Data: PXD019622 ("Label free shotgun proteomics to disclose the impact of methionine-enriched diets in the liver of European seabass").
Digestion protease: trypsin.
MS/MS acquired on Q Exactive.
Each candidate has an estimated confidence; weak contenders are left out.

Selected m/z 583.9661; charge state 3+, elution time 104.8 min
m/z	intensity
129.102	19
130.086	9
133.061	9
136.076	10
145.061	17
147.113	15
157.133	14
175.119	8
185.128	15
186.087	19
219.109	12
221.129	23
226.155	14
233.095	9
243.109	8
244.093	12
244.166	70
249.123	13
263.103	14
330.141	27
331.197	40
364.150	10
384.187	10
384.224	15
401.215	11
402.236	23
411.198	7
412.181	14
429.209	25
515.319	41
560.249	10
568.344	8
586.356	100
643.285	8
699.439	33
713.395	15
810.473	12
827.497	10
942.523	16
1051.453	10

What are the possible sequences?
SGGQVMTFDQLALASPK
Assignment confidence: 99%

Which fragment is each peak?
147.113: y1, 244.166: y2, 331.197: y3, 402.236: y4, 515.319: y5, 586.356: y6, 699.439: y7, 827.497: y8, 942.523: y9, 145.061: b2, 330.141: b4, 429.209: b5, 560.249: b6, 1051.453: b10, 129.102: y1-H2O, 130.086: y1-NH3, 226.155: y2-H2O, 384.224: y4-H2O, 568.344: y6-H2O, 810.473: y8-NH3, 411.198: b5-H2O, 412.181: b5-NH3, 643.285: b7-H2O, 401.215: a5, 157.133: int LA-CO, 185.128: int LA, 186.087: int GQ, 221.129: int TF-CO, 233.095: int MT, 243.109: int GGQ, 244.093: int DQ, 249.123: int TF, 263.103: int FD, 364.150: int TFD

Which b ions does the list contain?
b2, b4, b5, b6 and b10.

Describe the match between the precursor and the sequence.
Computed m/z 583.9662, giving -0.1 ppm error.

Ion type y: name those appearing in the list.
y1, y2, y3, y4, y5, y6, y7, y8 and y9.

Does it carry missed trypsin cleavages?
No, none.